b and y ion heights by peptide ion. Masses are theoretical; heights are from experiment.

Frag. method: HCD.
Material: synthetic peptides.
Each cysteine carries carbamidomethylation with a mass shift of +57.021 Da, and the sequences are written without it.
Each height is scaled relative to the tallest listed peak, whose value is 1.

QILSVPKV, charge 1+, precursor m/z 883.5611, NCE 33
242.1499/0.47 = b2
246.1812/0.18 = y2
343.2340/1.00 = y3
355.2340/0.25 = b3
442.2660/0.19 = b4
529.3344/0.08 = y5
541.3344/0.04 = b5
642.4185/0.06 = y6

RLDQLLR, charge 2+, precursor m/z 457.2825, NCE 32
175.1190/1.00 = y1
270.1924/0.07 = b2
288.2030/0.06 = y2
385.2194/0.91 = b3
401.2871/0.06 = y3
513.2780/0.41 = b4
529.3456/0.80 = y4
626.3621/0.59 = b5
644.3726/0.30 = y5
739.4461/0.43 = b6
757.4567/0.39 = y6

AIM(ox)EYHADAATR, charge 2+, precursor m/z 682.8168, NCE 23
175.1190/0.06 = y1
185.1284/0.05 = b2
276.1666/0.03 = y2
332.1638/0.15 = b3
347.2037/0.04 = y3
371.1855/0.03 = y7^2+
418.2408/0.26 = y4
452.7172/0.03 = y8^2+
461.2065/0.19 = b4
517.2385/0.02 = y9^2+
533.2678/0.15 = y5
545.2371/0.02 = b10^2+
590.7562/1.00 = y10^2+
604.3049/0.31 = y6
624.2698/0.12 = b5
647.2982/0.12 = y11^2+
741.3638/0.50 = y7
761.3287/0.17 = b6
832.3658/0.08 = b7
904.4272/0.20 = y8
947.3928/0.20 = b8
1018.4299/0.04 = b9
1033.4697/0.22 = y9
1089.4669/0.05 = b10
1180.5051/0.09 = y10
1190.5146/0.03 = b11

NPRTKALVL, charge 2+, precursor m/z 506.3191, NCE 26
132.1019/0.03 = y1
231.1703/0.23 = y2
334.6956/0.02 = b6^2+
368.2041/0.04 = b3
391.2376/0.25 = b7^2+
400.7713/0.02 = y7^2+
440.7718/1.00 = b8^2+
449.2976/0.02 = y8^2+
469.2518/0.02 = b4
597.3467/0.11 = b5
668.3839/0.13 = b6
781.4679/0.33 = b7
880.5363/0.03 = b8

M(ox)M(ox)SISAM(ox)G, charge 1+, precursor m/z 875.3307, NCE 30
223.0747/0.27 = y2
294.1118/0.11 = y3
295.0781/1.00 = b2
381.1439/0.16 = y4
382.1101/0.37 = b3
494.2279/0.06 = y5
495.1942/0.28 = b4
581.2599/0.09 = y6
582.2262/0.13 = b5
653.2633/0.11 = b6

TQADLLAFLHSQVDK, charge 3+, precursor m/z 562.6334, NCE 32
147.1128/0.22 = y1
230.1135/1.00 = b2
262.1397/0.26 = y2
301.1506/0.15 = b3
357.1825/0.15 = y6^2+
361.2082/0.10 = y3
413.7245/0.09 = y7^2+
416.1776/0.06 = b4
487.2587/0.19 = y8^2+
489.2667/0.08 = y4
522.7773/0.42 = y9^2+
529.2617/0.04 = b5
576.2988/0.43 = y5
579.3193/0.48 = y10^2+
635.8613/0.23 = y11^2+
642.3457/0.02 = b6
693.3748/0.25 = y12^2+
713.3577/0.64 = y6
728.8934/0.73 = y13^2+
792.9227/0.01 = y14^2+
826.4418/0.36 = y7
973.5101/0.50 = y8
1044.5472/0.62 = y9
1157.6313/0.15 = y10
1270.7155/0.02 = y11

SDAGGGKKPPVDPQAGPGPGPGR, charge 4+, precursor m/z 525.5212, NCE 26
165.1002/0.01 = y3^2+
175.1190/0.02 = y1
203.0663/0.04 = b2
242.1373/0.52 = y5^2+
270.6481/0.02 = y6^2+
274.1034/0.03 = b3
319.1745/0.54 = y7^2+
329.1932/0.14 = y3
347.6852/0.09 = y8^2+
386.2146/0.17 = y4
388.1463/0.01 = b5
445.5615/0.12 = b14^3+
469.2405/0.09 = b15^3+
483.2674/0.75 = y5
488.2477/0.07 = b16^3+
495.7594/0.01 = y11^2+
540.2889/0.40 = y6
555.2829/0.07 = b12^2+
573.2627/0.02 = b7
603.8093/0.01 = b13^2+
637.3416/0.24 = y7
667.8386/0.36 = b14^2+
694.3631/0.08 = y8
701.3577/0.02 = b8
703.3572/0.13 = b15^2+
731.8679/1.00 = b16^2+
765.4002/0.02 = y9
808.9050/0.22 = b18^2+
1109.5586/0.04 = b12

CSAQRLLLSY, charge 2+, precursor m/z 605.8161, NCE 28
182.0812/0.50 = y1
248.0699/0.12 = b2
269.1132/0.98 = y2
319.1071/0.06 = b3
358.6790/0.19 = b6^2+
382.1973/0.14 = y3
415.2211/0.35 = b7^2+
471.7631/0.21 = b8^2+
515.2791/0.23 = b9^2+
603.2668/0.06 = b5
716.3508/0.27 = b6
764.4665/0.08 = y6
829.4349/0.78 = b7
892.5251/0.07 = y7
942.5189/1.00 = b8
963.5622/0.22 = y8
1029.5510/0.26 = b9
1050.5942/0.04 = y9

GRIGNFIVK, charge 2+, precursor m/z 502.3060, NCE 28
147.1128/0.83 = y1
214.1299/0.05 = b2
246.1812/0.76 = y2
323.1770/0.22 = b6^2+
359.2653/0.05 = y3
379.7190/0.14 = b7^2+
429.2532/0.03 = b8^2+
498.2783/0.10 = b5
506.3337/0.02 = y4
645.3467/0.98 = b6
677.3981/0.05 = y6
758.4308/1.00 = b7
790.4822/0.07 = y7
857.4992/0.55 = b8

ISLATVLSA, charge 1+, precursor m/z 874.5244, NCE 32
177.0870/0.12 = y2
201.1234/1.00 = b2
290.1711/0.21 = y3
314.2074/0.60 = b3
385.2445/0.79 = b4
486.2922/0.29 = b5
490.2871/0.02 = y5
585.3607/0.56 = b6
698.4447/0.10 = b7

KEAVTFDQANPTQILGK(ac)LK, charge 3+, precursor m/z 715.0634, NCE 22
147.1128/0.09 = y1
258.1448/0.02 = b2
260.1969/0.09 = y2
329.1819/0.03 = b3
396.2003/0.01 = b7^2+
421.2789/0.04 = y7^2+
428.2504/0.18 = b4
430.3024/0.04 = y3
460.2296/0.08 = b8^2+
487.3239/0.34 = y4
495.7482/0.14 = b9^2+
520.3292/1.00 = y9^2+
529.2980/0.06 = b5
552.7697/0.23 = b10^2+
577.3506/0.25 = y10^2+
600.4079/0.39 = y5
601.2960/0.08 = b11^2+
612.8691/0.03 = y11^2+
651.8199/0.17 = b12^2+
676.3665/0.14 = b6
676.8984/0.03 = y12^2+
713.4920/0.29 = y6
715.8492/0.18 = b13^2+
734.4119/0.01 = y13^2+
772.3912/0.26 = b14^2+
791.3934/0.07 = b7
807.9461/0.02 = y14^2+
828.9332/0.13 = b15^2+
841.5505/0.34 = y7
857.4440/0.01 = b16^2+
858.4700/0.04 = y15^2+
919.4520/0.13 = b8
942.5983/0.08 = y8
990.4891/0.26 = b9
999.0388/0.05 = b18^2+
1039.6510/0.57 = y9
1104.5320/0.50 = b10
1153.6940/0.10 = y10
1224.7311/0.02 = y11
1302.6324/0.03 = b12